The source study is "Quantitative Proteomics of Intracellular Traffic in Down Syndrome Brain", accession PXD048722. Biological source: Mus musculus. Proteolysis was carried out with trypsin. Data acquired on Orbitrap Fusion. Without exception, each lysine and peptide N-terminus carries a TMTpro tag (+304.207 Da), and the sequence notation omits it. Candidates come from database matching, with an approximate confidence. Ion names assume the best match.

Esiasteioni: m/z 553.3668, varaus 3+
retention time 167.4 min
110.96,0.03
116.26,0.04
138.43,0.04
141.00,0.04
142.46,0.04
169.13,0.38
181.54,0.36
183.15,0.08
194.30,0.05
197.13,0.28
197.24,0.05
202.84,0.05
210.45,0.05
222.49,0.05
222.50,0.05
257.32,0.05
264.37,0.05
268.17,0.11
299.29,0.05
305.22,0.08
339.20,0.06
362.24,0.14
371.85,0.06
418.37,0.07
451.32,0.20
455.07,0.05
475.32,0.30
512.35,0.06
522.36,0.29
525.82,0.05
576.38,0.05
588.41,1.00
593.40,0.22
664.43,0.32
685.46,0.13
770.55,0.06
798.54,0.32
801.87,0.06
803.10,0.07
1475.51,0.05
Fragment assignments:
ion	m/z
y1 +K	451.32
y2 +A	522.36
y3 +A	593.40
y4 +A	664.43
b1 +G	362.24
b2 +L	475.32
b3 +L	588.41
b4 +P	685.46
b5 +I	798.54
a5	770.55
internal PV-CO	169.13
internal PV	197.13
internal PVA	268.17
internal PVAA	339.20
intact tag	305.22
Shortlist:
1. GLLPIPVAAAK 99%
Theoretical neutral mass: 1657.0788 Da
Bonds covered: 9 of 10
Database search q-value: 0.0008
Source protein: Calcium uptake protein 3, mitochondrial (Micu3, Q9CTY5)
Position in protein: 108-118
Order taken from the database: P6-V7